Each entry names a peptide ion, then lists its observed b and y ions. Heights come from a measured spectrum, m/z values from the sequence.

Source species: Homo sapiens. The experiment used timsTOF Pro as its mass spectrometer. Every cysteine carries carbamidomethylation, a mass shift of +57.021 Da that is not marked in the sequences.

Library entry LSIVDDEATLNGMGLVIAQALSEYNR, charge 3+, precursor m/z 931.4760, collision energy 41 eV
289.162 | 62 "y2"
413.276 | 72 "b4"
452.225 | 58 "y3"
490.743 | 95 "y8^2"
581.268 | 37 "y4"
668.300 | 60 "y5"
781.384 | 100 "y6"
811.422 | 57 "y15^2"
843.409 | 91 "b8"
852.421 | 49 "y7"
944.457 | 24 "b9"
980.480 | 65 "y8"
1051.517 | 57 "y9"
1164.601 | 48 "y10"
1171.584 | 10 "b11"
1228.606 | 25 "b12"
1263.669 | 58 "y11"
1416.667 | 27 "b14"

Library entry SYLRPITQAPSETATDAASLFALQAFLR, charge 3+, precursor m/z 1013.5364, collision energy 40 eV
288.203 | 88 "y2"
435.271 | 31 "y3"
480.269 | 100 "b8^2"
506.309 | 95 "y4"
520.288 | 29 "b4"
539.824 | 78 "y9^2"
634.367 | 30 "y5"
722.875 | 54 "b13^2"
730.425 | 43 "b6"
747.451 | 86 "y6"
758.394 | 66 "b14^2"
808.918 | 33 "b15^2"
818.488 | 29 "y7"
831.472 | 6 "b7"
866.431 | 69 "b16^2"
901.950 | 67 "b17^2"
937.468 | 67 "b18^2"
959.531 | 21 "b8"
965.557 | 6 "y8"
1005.021 | 75 "y19^2"
1030.568 | 57 "b9"
1078.641 | 33 "y9"
1111.060 | 59 "b21^2"
1146.579 | 43 "b22^2"
1165.673 | 52 "y10"
1214.653 | 7 "b11"
1236.710 | 46 "y11"
1302.669 | 59 "b25^2"
1307.747 | 23 "y12"

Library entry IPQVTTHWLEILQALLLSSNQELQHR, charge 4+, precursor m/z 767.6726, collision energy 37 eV
339.203 | 100 "b3"
440.236 | 48 "y3"
549.768 | 61 "y9^2"
553.320 | 40 "y4"
603.319 | 86 "b10^2"
606.310 | 15 "y10^2"
640.366 | 20 "b6"
659.861 | 54 "b11^2"
662.852 | 85 "y11^2"
682.363 | 36 "y5"
754.913 | 27 "y13^2"
777.425 | 57 "b7"
780.433 | 54 "b13^2"
810.422 | 61 "y6"
815.951 | 57 "b14^2"
818.942 | 42 "y14^2"
924.465 | 56 "y7"
985.577 | 29 "b17^2"
1053.089 | 71 "y18^2"
1076.589 | 18 "b9"
1098.529 | 53 "y9"
1205.631 | 21 "b10"
1211.613 | 53 "y10"
1324.697 | 40 "y11"

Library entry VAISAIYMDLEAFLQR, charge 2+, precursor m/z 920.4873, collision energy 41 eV
371.229 | 100 "b4"
718.413 | 24 "b7"
991.521 | 52 "y8"
1122.561 | 70 "y9"
1398.709 | 88 "y11"

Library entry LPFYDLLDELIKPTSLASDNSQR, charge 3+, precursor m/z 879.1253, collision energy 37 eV
358.213 | 30 "b3"
504.252 | 100 "y4"
521.276 | 71 "b4"
652.334 | 63 "y12^2"
706.311 | 42 "y6"
708.876 | 20 "y13^2"
749.387 | 54 "b6"
777.349 | 17 "y7"
890.433 | 55 "y8"
1078.512 | 50 "y10"
1139.582 | 8 "y20^2"
1167.099 | 54 "b21^2"
1175.565 | 41 "y11"
1219.625 | 71 "b10"
1261.642 | 38 "y22^2"
1332.709 | 27 "b11"

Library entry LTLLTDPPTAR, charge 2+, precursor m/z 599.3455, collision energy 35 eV
328.223 | 42 "b3"
347.204 | 45 "y3"
441.307 | 46 "b4"
444.257 | 22 "y4"
541.309 | 100 "y5"
542.355 | 42 "b5"
656.336 | 37 "y6"
657.382 | 37 "b6"
757.384 | 72 "y7"
870.468 | 60 "y8"
983.552 | 41 "y9"
1084.600 | 15 "y10"

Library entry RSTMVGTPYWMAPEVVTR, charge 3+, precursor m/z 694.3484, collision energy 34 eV
350.703 | 21 "y6^2"
386.222 | 8 "y7^2"
497.245 | 100 "b9^2"
575.297 | 53 "b5"
590.284 | 96 "b10^2"
632.318 | 50 "b6"
700.399 | 53 "y6"
733.366 | 96 "b7"
771.436 | 74 "y7"
902.476 | 95 "y8"
993.482 | 60 "b9"
1088.556 | 38 "y9"
1179.562 | 33 "b10"
1251.619 | 49 "y10"
1381.639 | 27 "b12"

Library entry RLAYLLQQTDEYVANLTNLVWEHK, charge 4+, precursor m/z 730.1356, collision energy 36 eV
284.172 | 45 "y2"
413.214 | 36 "y3"
504.293 | 67 "b4"
599.294 | 100 "y4"
617.377 | 82 "b5"
627.336 | 53 "y10^2"
662.854 | 55 "y11^2"
698.362 | 45 "y5"
730.461 | 97 "b6"
811.446 | 27 "y6"
858.441 | 55 "y14^2"
858.520 | 59 "b7"
915.955 | 35 "y15^2"
925.489 | 61 "y7"
986.578 | 26 "b8"
1026.537 | 55 "y8"
1139.621 | 27 "y9"
1253.664 | 38 "y10"
1324.671 | 37 "y22^2"
1324.701 | 20 "y11"

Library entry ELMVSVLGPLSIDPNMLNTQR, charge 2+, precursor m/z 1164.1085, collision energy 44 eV
374.174 | 100 "b3"
473.243 | 59 "b4"
659.343 | 58 "b6"
772.427 | 91 "b7"
829.449 | 48 "b8"
1088.515 | 84 "y9"

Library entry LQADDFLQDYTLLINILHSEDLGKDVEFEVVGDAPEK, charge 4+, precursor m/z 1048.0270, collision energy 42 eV
242.150 | 100 "b2"
313.187 | 47 "b3"
373.208 | 65 "y3"
428.214 | 37 "b4"
444.245 | 74 "y4"
543.241 | 50 "b5"
559.272 | 26 "y5"
616.294 | 46 "y6"
690.309 | 83 "b6"
715.362 | 27 "y7"
803.393 | 74 "b7"
814.430 | 56 "y8"
1100.524 | 55 "y20^2"
1219.584 | 52 "y11"
1286.152 | 6 "b22^2"
1318.652 | 56 "y12"